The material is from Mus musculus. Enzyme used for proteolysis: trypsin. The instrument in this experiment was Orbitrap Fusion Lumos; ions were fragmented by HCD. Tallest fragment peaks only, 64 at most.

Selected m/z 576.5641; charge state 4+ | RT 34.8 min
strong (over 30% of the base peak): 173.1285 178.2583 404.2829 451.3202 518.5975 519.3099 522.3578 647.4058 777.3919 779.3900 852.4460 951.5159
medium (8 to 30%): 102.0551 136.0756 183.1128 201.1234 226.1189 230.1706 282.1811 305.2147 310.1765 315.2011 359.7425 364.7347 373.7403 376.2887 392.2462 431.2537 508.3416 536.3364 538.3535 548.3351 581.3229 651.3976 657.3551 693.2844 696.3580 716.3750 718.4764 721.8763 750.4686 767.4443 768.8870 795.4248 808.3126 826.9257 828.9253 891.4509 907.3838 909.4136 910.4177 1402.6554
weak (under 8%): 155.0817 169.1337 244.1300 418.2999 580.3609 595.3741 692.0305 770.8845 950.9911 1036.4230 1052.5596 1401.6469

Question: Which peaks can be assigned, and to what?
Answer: 451.32: y1 +K[TMTpro] | 522.36: y2 +A | 651.40: y3 +E | 750.47: y4 +V | 657.36: y8^2 | 721.88: y9^2 +E | 779.39: y10^2 +D | 828.93: y11^2 +V | 647.41: b3 +VDK[TMTpro] | 373.74: b4^2 +V | 431.25: b5^2 +D | 777.39: b10^2 | 518.60: b10^3 | 826.93: b11^2 +V | 891.45: b12^2 +E | 315.20: b3-18^2 | 364.73: b4-18^2 | 548.34: int. DK[TMTpro] | 102.06: immonium E | 136.08: immonium Y | 305.21: cleaved tag

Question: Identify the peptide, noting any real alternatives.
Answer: VDK[TMTpro]VDEERYDVEAK[TMTpro] (0.99)

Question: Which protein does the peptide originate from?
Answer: Troponin I, cardiac muscle (Tnni3, P48787), residues 105 to 118.

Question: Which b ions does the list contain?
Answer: b3, b4, b5, b10, b11 and b12.

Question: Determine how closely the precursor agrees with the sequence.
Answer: By calculation the m/z is 576.5648, which means an error of -1.3 ppm.

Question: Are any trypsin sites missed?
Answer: 2 found, after K3 and R8.